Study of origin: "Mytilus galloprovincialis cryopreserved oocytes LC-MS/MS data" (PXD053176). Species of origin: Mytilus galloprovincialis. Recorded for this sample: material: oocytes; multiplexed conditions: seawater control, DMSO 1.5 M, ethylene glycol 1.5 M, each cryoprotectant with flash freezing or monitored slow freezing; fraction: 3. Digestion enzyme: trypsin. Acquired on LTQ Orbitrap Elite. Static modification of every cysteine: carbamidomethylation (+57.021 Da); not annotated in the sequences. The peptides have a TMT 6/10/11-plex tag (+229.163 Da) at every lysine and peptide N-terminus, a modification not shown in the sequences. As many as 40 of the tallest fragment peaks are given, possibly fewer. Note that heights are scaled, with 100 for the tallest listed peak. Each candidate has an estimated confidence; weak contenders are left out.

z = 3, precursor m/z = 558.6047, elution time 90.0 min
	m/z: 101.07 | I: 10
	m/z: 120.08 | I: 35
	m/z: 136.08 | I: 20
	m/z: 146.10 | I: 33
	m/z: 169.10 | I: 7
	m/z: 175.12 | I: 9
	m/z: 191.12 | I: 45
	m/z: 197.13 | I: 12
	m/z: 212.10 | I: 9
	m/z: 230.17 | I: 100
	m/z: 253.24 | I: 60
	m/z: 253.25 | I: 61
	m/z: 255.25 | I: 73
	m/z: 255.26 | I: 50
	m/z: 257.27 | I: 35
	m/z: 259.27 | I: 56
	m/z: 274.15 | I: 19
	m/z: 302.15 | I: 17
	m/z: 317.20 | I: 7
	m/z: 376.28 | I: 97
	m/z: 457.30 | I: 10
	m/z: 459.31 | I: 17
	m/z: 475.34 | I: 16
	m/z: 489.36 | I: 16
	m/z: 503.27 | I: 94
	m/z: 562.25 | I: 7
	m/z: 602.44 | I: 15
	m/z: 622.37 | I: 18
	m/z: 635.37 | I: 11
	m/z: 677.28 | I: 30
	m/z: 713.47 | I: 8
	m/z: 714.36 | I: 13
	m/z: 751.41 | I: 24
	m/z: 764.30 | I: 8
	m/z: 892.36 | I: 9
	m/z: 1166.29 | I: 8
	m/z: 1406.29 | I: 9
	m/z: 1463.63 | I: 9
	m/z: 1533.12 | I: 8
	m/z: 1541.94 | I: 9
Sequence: DCGDSQFCVK
Est. probability: 0.99
PTMs: only the fixed ones; Chemical formula: C64[13C]8H114N16[15N]2O23S2; Calculated mass: 1672.7955 Da; Precursor error: -1.9 ppm; Share of listed intensity explained: 30%; Backbone bonds with an ion: 7 of 9; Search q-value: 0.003; Organism: Mytilus galloprovincialis
Labelled peaks:
	m/z: 101.07 | I: 10 Imm-Q
	m/z: 120.08 | I: 35 Imm-F
	m/z: 136.08 | I: 20 none
	m/z: 146.10 | I: 33 none
	m/z: 169.10 | I: 7 none
	m/z: 175.12 | I: 9 none
	m/z: 191.12 | I: 45 none
	m/z: 197.13 | I: 12 none
	m/z: 212.10 | I: 9 none
	m/z: 230.17 | I: 100 whole tag
	m/z: 253.24 | I: 60 none
	m/z: 253.25 | I: 61 none
	m/z: 255.25 | I: 73 none
	m/z: 255.26 | I: 50 none
	m/z: 257.27 | I: 35 none
	m/z: 259.27 | I: 56 none
	m/z: 274.15 | I: 19 none
	m/z: 302.15 | I: 17 none
	m/z: 317.20 | I: 7 a1
	m/z: 376.28 | I: 97 y1
	m/z: 457.30 | I: 10 none
	m/z: 459.31 | I: 17 none
	m/z: 475.34 | I: 16 y2
	m/z: 489.36 | I: 16 none
	m/z: 503.27 | I: 94 none
	m/z: 562.25 | I: 7 b3
	m/z: 602.44 | I: 15 none
	m/z: 622.37 | I: 18 none
	m/z: 635.37 | I: 11 y3
	m/z: 677.28 | I: 30 b4
	m/z: 713.47 | I: 8 none
	m/z: 714.36 | I: 13 none
	m/z: 751.41 | I: 24 none
	m/z: 764.30 | I: 8 b5
	m/z: 892.36 | I: 9 b6
	m/z: 1166.29 | I: 8 none
	m/z: 1406.29 | I: 9 none
	m/z: 1463.63 | I: 9 none
	m/z: 1533.12 | I: 8 none
	m/z: 1541.94 | I: 9 none